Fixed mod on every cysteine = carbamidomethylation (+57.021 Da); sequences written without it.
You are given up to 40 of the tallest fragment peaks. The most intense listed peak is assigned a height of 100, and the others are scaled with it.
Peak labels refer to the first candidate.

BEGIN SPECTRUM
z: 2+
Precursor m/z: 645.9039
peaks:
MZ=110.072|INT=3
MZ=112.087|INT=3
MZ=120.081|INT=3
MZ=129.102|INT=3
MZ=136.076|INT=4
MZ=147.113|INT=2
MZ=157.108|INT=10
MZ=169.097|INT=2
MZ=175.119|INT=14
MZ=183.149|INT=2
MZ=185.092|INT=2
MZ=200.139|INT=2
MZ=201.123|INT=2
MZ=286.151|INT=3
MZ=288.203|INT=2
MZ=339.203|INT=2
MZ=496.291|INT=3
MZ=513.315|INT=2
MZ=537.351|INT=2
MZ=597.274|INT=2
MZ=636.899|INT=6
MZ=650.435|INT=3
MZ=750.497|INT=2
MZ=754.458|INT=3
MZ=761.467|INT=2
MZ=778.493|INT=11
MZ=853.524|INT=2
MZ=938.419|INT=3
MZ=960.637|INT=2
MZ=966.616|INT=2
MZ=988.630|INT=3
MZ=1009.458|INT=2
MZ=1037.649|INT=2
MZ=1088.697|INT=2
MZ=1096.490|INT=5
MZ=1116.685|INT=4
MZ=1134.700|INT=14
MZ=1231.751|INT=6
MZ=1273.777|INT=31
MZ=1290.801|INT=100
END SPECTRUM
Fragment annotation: 1290.801: parent | 175.119: y1 | 1134.700: y10 | 778.493: b7 | 157.108: y1-H2O | 636.899: parent-H2O(2+) | 1116.685: b10 | 496.291: y4-NH3 | 650.435: b6 | 112.087: R-NH3 immonium | 286.151: y2-NH3 | 988.630: b9 | 754.458: y6 | 761.467: b7-NH3 | 513.315: y4 | 1037.649: y9 | 853.524: y7 | 537.351: b5 | 966.616: y8 | 960.637: a9 | 1088.697: a10 | 339.203: int(LQP) | 750.497: a7
First choice: RPALVLQPLQR (prob. 0.99)
Cleavages seen: 9 of 10 | Measured neutral mass: 1289.793 Da | Stretches of unproven order: P8-L9

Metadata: Species in the dataset: Spodoptera frugiperda and Trichoplusia ni. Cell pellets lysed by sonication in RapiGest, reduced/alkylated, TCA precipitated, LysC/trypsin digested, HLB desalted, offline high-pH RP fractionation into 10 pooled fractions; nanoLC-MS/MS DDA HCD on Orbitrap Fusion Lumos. Recorded for this sample: strain: Sf21; material: cells; extract: tryptic peptides, high pH reversed-phase prefractionated; method: MaxQuant Andromeda peak list, HCD FTMS. Digested with trypsin. Fragment m/z values are singly charged equivalents where a charge could be assigned, and as recorded otherwise.